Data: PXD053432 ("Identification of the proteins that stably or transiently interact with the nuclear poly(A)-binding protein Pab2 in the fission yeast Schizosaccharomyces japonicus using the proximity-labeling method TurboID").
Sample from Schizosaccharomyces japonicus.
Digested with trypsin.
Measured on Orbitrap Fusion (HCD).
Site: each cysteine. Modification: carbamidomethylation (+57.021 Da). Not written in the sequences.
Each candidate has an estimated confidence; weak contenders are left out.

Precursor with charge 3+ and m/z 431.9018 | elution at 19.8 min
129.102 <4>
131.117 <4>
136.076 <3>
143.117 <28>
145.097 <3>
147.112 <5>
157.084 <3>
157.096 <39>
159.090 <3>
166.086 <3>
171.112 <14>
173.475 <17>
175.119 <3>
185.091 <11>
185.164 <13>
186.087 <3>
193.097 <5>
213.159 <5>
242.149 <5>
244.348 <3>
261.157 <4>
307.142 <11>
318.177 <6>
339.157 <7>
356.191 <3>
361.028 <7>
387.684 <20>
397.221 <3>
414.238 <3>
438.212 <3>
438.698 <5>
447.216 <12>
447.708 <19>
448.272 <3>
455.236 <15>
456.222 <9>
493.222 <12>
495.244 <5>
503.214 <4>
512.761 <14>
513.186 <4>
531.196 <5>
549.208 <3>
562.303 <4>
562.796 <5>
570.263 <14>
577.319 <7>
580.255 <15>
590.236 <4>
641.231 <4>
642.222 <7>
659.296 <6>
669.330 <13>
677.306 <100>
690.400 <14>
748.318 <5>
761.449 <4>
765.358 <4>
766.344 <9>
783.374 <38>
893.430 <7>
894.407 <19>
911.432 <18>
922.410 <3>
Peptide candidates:
  AVVLQNVDHGNK, probability 99%
Mods: none
Molecular formula: C55H92N18O18
Theoretical neutral mass: 1292.6837 Da
Precursor mass error: -0.1 ppm
Intensity explained: 39%
Bonds covered: 10 of 11
Protein: 60S ribosomal protein L27 (rpl27b, B6K179)
Taxon: Schizosaccharomyces japonicus
Measured neutral mass: 1292.684 Da
Residues whose order the peaks leave open: A1-V2
What each peak is:
783.374  y(7)
143.117  a(2)
894.407  y(8)-17
447.708  y(8)-17^2+
911.432  y(8)
455.236  y(4)
171.112  b(2)
512.761  y(9)^2+
570.263  y(5)
669.330  y(6)
447.216  y(8)-18^2+
456.222  y(8)^2+
766.344  y(7)-17
893.430  y(8)-18
318.177  y(3)
147.112  y(1)
129.102  y(1)-18
765.358  y(7)-18
261.157  y(2)
438.212  y(4)-17
356.191  internal-LQN